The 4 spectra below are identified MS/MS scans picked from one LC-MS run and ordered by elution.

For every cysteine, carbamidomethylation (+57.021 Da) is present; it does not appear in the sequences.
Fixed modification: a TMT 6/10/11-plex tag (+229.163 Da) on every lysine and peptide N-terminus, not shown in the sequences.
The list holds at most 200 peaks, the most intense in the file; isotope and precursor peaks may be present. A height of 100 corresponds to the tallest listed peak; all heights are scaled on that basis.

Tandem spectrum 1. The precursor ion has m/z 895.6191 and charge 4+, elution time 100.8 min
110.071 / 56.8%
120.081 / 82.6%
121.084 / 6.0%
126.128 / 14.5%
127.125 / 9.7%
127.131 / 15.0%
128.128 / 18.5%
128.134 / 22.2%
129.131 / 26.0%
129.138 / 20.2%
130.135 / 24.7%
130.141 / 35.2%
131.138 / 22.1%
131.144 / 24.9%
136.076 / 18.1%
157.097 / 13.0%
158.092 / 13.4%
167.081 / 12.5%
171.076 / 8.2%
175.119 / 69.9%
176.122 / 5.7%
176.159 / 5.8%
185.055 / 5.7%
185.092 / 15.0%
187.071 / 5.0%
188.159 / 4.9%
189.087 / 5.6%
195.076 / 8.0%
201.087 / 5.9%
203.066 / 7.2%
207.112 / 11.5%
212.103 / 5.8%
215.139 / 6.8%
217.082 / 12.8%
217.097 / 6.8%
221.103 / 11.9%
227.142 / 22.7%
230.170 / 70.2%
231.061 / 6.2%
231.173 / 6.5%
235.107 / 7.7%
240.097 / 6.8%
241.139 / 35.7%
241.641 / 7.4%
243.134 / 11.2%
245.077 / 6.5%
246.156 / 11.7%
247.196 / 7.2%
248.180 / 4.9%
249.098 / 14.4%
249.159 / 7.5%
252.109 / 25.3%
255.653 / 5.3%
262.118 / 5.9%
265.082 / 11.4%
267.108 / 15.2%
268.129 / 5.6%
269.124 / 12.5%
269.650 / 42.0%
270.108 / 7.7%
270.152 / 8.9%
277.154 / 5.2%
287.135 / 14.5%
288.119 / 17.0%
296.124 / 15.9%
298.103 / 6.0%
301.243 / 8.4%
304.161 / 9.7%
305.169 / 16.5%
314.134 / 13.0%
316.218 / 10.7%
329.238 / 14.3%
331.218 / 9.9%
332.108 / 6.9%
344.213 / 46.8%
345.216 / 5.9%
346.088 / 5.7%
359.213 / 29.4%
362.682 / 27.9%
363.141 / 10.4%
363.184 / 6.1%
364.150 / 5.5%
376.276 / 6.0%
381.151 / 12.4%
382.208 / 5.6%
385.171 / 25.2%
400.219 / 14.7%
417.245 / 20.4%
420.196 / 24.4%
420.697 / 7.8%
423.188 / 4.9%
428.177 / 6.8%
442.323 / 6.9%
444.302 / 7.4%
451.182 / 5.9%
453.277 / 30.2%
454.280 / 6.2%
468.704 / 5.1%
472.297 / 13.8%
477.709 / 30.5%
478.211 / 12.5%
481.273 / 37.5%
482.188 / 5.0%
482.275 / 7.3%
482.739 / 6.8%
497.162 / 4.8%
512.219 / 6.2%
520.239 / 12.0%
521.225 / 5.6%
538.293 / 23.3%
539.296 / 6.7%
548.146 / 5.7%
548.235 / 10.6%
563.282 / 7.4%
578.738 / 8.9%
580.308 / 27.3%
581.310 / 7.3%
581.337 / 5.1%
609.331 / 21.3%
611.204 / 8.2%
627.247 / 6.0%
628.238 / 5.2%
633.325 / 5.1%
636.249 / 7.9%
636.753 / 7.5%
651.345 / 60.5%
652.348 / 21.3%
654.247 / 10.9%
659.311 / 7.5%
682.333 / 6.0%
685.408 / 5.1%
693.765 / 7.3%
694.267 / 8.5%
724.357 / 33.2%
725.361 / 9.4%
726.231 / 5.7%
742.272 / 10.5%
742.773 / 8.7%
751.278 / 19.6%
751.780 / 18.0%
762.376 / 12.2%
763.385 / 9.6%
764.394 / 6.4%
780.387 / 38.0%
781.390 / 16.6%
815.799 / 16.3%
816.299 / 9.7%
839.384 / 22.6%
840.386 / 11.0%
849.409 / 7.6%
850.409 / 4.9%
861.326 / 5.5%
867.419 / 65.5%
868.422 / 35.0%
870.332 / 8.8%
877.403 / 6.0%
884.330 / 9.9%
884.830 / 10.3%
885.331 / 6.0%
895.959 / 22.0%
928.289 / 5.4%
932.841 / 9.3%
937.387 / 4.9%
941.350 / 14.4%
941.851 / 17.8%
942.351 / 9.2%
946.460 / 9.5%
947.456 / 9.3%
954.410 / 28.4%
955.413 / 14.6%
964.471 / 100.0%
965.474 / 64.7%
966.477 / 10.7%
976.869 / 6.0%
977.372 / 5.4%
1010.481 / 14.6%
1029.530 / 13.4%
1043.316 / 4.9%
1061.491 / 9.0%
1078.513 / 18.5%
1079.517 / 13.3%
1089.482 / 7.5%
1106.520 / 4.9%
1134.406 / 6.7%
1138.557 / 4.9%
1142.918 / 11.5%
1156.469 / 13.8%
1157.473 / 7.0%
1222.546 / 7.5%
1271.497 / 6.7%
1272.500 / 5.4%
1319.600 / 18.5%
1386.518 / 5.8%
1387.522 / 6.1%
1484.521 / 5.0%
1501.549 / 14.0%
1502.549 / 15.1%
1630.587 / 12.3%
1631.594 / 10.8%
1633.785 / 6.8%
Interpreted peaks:
110.071: immonium H
120.081: immonium F
121.084: immonium F+i
126.128: reporter
127.125: reporter
127.131: reporter
128.128: reporter
128.134: reporter
129.131: reporter
129.138: reporter
130.135: reporter
130.141: reporter
131.138: reporter
131.144: reporter
136.076: immonium Y
157.097: internal-PS-CO
158.092: y1-NH3
167.081: internal-PS-H2O
175.119: y1
176.122: y1+i
185.055: internal-DS-H2O
185.092: internal-PS
187.071: internal-AD
189.087: internal-SE-CO
201.087: internal-EA
203.066: internal-DS
207.112: internal-AY-CO
212.103: internal-NP
215.139: internal-LE-CO
217.082: internal-SE
230.170: whole tag
231.061: internal-DD
231.173: whole tag+i
235.107: internal-AY
241.139: b2^2
241.641: b2^2+i
243.134: internal-LE
245.077: internal-DE
249.098: internal-EH-H2O
249.159: internal-YL-CO
252.109: internal-HN
262.118: internal-FN
267.108: internal-EH
269.650: b3^2
270.108: internal-ASE-H2O
270.152: b3^2+i
277.154: internal-YL
287.135: y2-NH3
288.119: internal-ASE
296.124: internal-PSE-H2O
304.161: y2
305.169: b4^2
314.134: internal-PSE
316.218: a1
332.108: internal-SED
344.213: b1
345.216: b1+i
346.088: internal-DDD
362.682: b5^2
363.141: internal-EHN-H2O
363.184: b5^2+i
364.150: internal-EAY
381.151: internal-EHN
385.171: internal-PSEA
400.219: y3-NH3
417.245: y3
420.196: b6^2
420.697: b6^2+i
428.177: internal-NPSE
451.182: internal-SEAY
453.277: a2
454.280: a2+i
468.704: b7-H2O^2
477.709: b7^2
478.211: b7^2+i
481.273: b2
482.275: b2+i
482.739: y8^2
497.162: internal-DDEH
512.219: b8-H2O^2
521.225: b8^2
538.293: b3
539.296: b3+i
548.235: internal-PSEAY
563.282: y4-NH3
578.738: b9^2
580.308: y4
581.310: y4+i
581.337: a4
609.331: b4
627.247: b10-H2O^2
636.249: b10^2
636.753: b10^2+i
651.345: y5
652.348: y5+i
693.765: b11^2
694.267: b11^2+i
724.357: b5
725.361: b5+i
742.272: b12-H2O^2
742.773: b12-H2O^2+i
751.278: b12^2
751.780: b12^2+i
762.376: y6-H2O
763.385: y6-H2O+i
764.394: y6-H2O+2i
780.387: y6
781.390: y6+i
815.799: b13^2
816.299: b13^2+i
839.384: b6
840.386: b6+i
849.409: y7-H2O
850.409: y7-H2O+i
867.419: y7
868.422: y7+i
884.330: b14^2
884.830: b14^2+i
885.331: b14^2+2i
932.841: b15-NH3^2
937.387: b7-NH3
941.350: b15^2
941.851: b15^2+i
942.351: b15^2+2i
946.460: y8-H2O
947.456: y8-H2O+i
954.410: b7
955.413: b7+i
964.471: y8
965.474: y8+i
966.477: y8+2i
976.869: b16^2
977.372: b16^2+i
1061.491: y9-NH3
1078.513: y9
1079.517: y9+i
1156.469: b9
1157.473: b9+i
1271.497: b10
1272.500: b10+i
1386.518: b11
1387.522: b11+i
1484.521: b12-NH3
1501.549: b12
1502.549: b12+i
1630.587: b13
1631.594: b13+i
Assignment: NHGADDDSDDDDEHNASEDAFNPSEAYLER
Certainty: very high
Modified residues: only the fixed ones

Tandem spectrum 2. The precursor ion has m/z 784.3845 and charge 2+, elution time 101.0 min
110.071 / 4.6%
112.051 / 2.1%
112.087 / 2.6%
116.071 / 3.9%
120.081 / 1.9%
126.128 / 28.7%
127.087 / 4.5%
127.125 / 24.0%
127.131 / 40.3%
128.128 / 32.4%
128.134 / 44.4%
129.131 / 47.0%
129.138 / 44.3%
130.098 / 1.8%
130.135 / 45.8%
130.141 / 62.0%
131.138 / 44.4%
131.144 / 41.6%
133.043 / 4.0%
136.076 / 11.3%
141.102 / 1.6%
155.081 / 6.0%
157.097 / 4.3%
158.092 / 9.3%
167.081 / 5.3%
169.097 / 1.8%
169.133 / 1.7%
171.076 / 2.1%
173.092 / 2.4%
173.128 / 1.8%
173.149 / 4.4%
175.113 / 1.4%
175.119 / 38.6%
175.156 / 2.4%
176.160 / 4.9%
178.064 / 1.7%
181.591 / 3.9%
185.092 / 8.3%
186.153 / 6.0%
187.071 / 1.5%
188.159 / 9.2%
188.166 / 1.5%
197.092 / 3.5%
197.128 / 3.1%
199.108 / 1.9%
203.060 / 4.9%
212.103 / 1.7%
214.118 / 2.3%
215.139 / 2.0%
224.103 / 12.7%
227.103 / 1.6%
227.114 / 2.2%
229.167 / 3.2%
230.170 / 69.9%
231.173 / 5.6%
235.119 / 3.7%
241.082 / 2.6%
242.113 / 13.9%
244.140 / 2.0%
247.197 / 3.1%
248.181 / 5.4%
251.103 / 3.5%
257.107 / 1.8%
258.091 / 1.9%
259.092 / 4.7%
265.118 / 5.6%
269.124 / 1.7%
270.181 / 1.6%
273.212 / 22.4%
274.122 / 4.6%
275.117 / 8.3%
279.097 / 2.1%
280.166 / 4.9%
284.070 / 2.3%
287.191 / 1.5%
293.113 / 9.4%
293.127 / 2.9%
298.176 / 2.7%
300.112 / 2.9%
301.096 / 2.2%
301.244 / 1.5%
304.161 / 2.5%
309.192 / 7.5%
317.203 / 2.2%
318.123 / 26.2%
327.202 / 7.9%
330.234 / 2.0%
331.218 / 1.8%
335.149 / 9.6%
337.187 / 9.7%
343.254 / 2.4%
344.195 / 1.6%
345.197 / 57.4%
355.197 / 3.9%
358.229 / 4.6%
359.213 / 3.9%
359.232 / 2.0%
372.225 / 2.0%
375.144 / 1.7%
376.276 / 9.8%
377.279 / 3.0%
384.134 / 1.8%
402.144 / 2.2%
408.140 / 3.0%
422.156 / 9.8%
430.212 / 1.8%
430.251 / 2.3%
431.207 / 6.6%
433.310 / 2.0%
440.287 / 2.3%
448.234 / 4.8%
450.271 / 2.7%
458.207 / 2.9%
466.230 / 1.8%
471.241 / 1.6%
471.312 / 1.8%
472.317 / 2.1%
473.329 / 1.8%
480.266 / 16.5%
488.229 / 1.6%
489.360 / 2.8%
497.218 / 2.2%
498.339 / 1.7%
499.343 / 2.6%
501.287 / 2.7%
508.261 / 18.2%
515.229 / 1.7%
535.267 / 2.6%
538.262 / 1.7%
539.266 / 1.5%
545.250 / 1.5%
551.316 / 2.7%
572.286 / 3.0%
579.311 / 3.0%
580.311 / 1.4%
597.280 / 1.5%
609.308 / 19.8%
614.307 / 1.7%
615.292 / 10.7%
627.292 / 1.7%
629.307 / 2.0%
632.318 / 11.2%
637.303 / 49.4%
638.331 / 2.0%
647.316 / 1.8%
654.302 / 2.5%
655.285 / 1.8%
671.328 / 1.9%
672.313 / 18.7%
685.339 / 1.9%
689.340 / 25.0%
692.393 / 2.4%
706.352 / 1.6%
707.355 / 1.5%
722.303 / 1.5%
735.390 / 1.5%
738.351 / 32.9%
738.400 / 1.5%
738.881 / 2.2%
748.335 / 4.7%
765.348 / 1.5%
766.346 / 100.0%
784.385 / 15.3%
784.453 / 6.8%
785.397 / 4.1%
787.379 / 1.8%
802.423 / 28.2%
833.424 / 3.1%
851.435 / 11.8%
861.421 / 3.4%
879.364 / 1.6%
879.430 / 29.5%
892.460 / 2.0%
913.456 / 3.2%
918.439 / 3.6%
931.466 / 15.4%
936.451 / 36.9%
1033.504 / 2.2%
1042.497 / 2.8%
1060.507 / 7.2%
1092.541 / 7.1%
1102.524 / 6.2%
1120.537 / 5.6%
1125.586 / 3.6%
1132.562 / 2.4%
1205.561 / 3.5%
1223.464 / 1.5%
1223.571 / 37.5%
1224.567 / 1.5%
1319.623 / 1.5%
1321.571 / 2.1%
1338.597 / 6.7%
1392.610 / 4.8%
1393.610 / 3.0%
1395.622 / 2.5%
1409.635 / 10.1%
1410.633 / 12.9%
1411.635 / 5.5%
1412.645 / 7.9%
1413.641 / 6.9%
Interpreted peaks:
112.087: immonium R-NH3
126.128: reporter
127.087: internal-GP-CO
127.125: reporter
127.131: reporter
128.128: reporter
128.134: reporter
129.131: reporter
129.138: reporter
130.135: reporter
130.141: reporter
131.138: reporter
131.144: reporter
133.043: immonium C(cam)
136.076: immonium Y
155.081: internal-GP
157.097: internal-PS-CO
158.092: y1-NH3
167.081: internal-PS-H2O
175.119: y1
185.092: internal-PS
224.103: internal-GPS-H2O
230.170: whole tag
231.173: whole tag+i
241.082: internal-EE-H2O
242.113: internal-GPS
259.092: internal-EE
265.118: internal-YE-CO
274.122: internal-IC
280.166: internal-PSI-H2O
293.113: internal-YE
298.176: internal-PSI
317.203: a1
318.123: y2-NH3
335.149: y2
345.197: b1
355.197: internal-IGPS
422.156: internal-YEE
431.207: y3-NH3
448.234: y3
458.207: internal-PSIC
480.266: a2
508.261: b2
535.267: y4
609.308: a3
614.307: y5-H2O
615.292: y5-NH3
632.318: y5
637.303: b3
671.328: y6-H2O
672.313: y6-NH3
689.340: y6
738.351: a4
748.335: b4-H2O
766.346: b4
784.385: precursor^2
802.423: y7
851.435: a5
861.421: b5-H2O
879.430: b5
913.456: y8-H2O
918.439: b6-H2O
931.466: y8
936.451: b6
1033.504: b7
1042.497: y9-H2O
1060.507: y9
1092.541: a8
1102.524: b8-H2O
1120.537: b8
1205.561: y10-H2O
1223.571: y10
1224.567: y10+i
Assignment: DYEEIGPSICR
Certainty: very high
Modified residues: only the fixed ones

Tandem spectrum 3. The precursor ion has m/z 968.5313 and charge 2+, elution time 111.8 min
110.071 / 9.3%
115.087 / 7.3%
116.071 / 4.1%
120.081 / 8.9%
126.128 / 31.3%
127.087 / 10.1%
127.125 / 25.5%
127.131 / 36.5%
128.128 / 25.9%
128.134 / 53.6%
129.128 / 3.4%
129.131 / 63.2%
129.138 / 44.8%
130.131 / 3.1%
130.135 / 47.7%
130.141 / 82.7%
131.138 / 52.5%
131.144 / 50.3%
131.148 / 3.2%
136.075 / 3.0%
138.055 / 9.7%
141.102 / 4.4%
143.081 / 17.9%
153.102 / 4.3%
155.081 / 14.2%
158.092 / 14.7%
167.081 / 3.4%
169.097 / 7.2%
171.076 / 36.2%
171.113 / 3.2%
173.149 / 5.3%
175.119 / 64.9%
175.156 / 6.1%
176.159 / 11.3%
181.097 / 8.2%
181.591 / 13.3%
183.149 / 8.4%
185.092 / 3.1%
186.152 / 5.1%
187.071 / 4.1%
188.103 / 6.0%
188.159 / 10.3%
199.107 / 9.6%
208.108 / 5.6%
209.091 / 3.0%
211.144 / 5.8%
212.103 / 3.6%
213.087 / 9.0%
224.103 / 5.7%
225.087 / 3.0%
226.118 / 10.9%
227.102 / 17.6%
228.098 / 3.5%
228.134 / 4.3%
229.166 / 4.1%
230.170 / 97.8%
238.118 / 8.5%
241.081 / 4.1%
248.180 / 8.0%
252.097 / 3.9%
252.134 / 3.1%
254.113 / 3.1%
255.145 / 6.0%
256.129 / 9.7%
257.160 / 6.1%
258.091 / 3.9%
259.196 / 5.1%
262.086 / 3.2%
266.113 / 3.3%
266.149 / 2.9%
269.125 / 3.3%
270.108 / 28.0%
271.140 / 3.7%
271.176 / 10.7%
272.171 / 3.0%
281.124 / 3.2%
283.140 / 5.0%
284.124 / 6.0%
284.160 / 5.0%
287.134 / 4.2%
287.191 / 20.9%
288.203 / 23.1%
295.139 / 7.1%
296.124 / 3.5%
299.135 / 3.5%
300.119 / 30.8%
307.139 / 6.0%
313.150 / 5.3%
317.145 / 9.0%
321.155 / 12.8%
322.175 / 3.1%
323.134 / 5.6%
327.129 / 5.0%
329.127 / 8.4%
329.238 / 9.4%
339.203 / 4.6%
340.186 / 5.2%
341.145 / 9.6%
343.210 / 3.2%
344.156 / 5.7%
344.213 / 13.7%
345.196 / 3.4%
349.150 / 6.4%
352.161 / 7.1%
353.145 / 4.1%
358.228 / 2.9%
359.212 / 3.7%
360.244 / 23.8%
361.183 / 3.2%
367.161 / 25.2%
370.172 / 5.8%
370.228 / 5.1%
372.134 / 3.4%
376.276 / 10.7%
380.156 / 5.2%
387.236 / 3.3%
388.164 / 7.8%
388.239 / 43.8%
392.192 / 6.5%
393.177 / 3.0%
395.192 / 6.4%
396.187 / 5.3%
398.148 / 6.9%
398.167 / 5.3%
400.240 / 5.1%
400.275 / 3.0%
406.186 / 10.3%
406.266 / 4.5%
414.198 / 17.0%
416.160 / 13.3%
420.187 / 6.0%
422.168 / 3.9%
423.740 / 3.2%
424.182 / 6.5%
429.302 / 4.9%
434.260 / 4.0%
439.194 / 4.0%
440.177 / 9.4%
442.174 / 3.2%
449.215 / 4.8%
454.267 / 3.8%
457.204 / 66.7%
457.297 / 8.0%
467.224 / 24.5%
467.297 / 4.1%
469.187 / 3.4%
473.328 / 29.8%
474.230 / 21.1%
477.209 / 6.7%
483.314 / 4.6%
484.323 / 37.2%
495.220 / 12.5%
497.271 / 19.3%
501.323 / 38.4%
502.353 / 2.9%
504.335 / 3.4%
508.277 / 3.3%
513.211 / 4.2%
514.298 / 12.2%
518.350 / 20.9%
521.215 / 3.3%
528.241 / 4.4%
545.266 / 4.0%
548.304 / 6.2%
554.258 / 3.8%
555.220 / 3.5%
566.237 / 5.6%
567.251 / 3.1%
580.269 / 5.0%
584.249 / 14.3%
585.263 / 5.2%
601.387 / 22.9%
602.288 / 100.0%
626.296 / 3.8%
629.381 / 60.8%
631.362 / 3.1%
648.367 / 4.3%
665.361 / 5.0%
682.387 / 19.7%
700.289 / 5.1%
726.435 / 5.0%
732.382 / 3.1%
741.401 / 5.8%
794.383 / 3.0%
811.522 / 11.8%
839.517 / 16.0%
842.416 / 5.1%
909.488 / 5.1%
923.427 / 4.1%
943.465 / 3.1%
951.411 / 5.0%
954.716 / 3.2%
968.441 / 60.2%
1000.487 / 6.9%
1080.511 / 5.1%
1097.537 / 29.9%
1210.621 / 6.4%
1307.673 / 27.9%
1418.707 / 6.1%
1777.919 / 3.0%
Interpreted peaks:
126.128: reporter
127.125: reporter
127.131: reporter
128.128: reporter
128.134: reporter
129.128: reporter
129.131: reporter
129.138: reporter
130.131: reporter
130.135: reporter
130.141: reporter
131.138: reporter
131.144: reporter
131.148: reporter
158.092: y1-NH3
175.119: y1
230.170: whole tag
238.118: internal-PGT-H2O
256.129: internal-PGT
259.196: a1
266.149: internal-PAP
271.176: y2-NH3
287.191: b1
288.203: y2
322.175: internal-PEI-H2O
329.127: internal-CPA
339.203: internal-LQP
340.186: internal-PEI
360.244: a2
370.228: b2-H2O
388.239: b2
395.192: internal-PAPE
416.160: internal-PGTC
473.328: a3
483.314: b3-H2O
497.271: y4-NH3
501.323: b3
508.277: internal-PAPEI
513.211: internal-PGTCP
514.298: y4
584.249: internal-PGTCPA
601.387: a4
626.296: internal-PLPGTC
629.381: b4
665.361: y6-NH3
682.387: y6
726.435: b5
811.522: a6
839.517: b6
842.416: y7
943.465: y8
1000.487: y9
1080.511: y10-NH3
1097.537: y10
1210.621: y11
1307.673: y12
1418.707: y13-NH3
Assignment: GTLQPLPGTCPAPEIR
Certainty: very high
Modified residues: only the fixed ones

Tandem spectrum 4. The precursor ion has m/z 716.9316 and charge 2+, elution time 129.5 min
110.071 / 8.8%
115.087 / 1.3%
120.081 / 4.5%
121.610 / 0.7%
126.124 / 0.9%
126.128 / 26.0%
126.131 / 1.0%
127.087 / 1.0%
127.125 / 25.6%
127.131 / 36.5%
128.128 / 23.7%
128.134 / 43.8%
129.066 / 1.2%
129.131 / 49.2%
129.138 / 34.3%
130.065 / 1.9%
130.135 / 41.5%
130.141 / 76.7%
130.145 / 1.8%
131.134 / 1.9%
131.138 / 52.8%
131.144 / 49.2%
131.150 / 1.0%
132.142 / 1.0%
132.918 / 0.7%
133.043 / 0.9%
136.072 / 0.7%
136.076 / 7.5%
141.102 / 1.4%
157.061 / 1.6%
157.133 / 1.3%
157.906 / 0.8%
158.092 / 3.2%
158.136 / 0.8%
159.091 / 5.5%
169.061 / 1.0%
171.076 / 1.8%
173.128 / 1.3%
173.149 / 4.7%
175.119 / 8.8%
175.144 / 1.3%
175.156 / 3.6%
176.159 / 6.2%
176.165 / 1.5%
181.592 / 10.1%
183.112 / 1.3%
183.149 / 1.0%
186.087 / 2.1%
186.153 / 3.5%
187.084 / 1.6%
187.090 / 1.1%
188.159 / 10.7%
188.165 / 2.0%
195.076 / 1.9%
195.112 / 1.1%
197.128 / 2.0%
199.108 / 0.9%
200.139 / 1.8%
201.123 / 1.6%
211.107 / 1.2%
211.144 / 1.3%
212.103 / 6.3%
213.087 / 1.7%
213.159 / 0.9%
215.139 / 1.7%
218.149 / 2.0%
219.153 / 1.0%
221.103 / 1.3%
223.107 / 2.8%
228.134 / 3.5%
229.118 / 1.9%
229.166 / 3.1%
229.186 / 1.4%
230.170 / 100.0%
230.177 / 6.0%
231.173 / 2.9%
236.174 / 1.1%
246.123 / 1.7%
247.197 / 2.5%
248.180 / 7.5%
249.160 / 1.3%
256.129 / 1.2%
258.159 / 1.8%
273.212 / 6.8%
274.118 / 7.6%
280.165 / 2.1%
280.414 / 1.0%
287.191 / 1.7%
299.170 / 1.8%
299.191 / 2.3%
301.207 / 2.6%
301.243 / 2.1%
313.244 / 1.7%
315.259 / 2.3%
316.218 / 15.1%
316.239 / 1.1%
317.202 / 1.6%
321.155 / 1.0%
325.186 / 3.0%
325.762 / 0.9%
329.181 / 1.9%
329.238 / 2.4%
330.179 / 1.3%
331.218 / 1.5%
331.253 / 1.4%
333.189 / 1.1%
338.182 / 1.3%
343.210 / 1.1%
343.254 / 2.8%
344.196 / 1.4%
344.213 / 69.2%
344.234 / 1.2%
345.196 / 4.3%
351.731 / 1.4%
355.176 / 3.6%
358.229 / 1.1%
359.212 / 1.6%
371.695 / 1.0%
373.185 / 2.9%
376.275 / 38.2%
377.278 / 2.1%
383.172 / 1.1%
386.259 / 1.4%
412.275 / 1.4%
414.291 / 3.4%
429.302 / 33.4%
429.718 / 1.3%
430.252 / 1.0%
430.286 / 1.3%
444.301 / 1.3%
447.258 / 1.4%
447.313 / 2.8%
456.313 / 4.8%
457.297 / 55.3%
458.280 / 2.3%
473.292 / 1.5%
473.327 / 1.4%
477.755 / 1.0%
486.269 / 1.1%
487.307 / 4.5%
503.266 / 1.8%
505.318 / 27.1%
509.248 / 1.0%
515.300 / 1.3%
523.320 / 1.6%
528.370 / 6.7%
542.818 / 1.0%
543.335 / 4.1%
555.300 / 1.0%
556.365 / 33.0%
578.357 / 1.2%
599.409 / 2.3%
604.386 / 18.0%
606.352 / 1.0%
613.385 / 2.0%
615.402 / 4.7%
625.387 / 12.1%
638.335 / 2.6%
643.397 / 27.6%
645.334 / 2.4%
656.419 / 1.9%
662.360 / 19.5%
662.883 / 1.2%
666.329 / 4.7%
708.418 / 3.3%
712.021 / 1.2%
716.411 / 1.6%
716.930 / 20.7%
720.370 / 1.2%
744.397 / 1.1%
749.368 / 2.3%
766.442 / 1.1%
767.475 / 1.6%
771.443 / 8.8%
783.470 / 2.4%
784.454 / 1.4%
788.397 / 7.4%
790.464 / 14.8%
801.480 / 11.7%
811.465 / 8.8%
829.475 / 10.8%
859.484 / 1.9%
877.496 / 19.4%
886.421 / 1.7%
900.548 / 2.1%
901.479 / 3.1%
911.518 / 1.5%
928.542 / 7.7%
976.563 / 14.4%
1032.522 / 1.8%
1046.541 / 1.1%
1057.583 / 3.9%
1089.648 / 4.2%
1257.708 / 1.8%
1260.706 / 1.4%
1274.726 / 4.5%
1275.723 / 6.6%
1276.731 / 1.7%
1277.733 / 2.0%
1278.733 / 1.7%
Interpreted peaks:
126.124: reporter
126.128: reporter
126.131: reporter
127.125: reporter
127.131: reporter
128.128: reporter
128.134: reporter
129.131: reporter
129.138: reporter
130.135: reporter
130.141: reporter
130.145: reporter
131.134: reporter
131.138: reporter
131.144: reporter
131.150: reporter
132.142: reporter+i
159.091: immonium W
201.123: internal-VE-CO
211.107: internal-VE-H2O
213.159: internal-IV
229.118: internal-VE
230.170: whole tag
231.173: whole tag+i
246.123: internal-SW-CO
274.118: internal-SW
316.218: a1
344.213: b1
355.176: internal-VSW-H2O
373.185: internal-VSW
376.275: y1
377.278: y1+i
429.302: a2
457.297: b2
486.269: internal-IVSW
487.307: y2-H2O
505.318: y2
528.370: a3
556.365: b3
604.386: y3
615.402: a4
625.387: b4-H2O
643.397: b4
708.418: precursor-NH3^2
716.930: precursor^2
790.464: y4
801.480: a5
811.465: b5-H2O
829.475: b5
859.484: y5-H2O
877.496: y5
900.548: a6
911.518: b6-NH3
928.542: b6
976.563: y6
1057.583: b7
1089.648: y7
Assignment: NIVSWVEK
Certainty: very high
Modified residues: only the fixed ones

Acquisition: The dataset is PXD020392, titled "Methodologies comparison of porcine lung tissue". The sample under study is from Sus scrofa domesticus. Proteins were proteolysed with trypsin. The peptide ions were fragmented by HCD; the mass spectrometer was Orbitrap Fusion Lumos.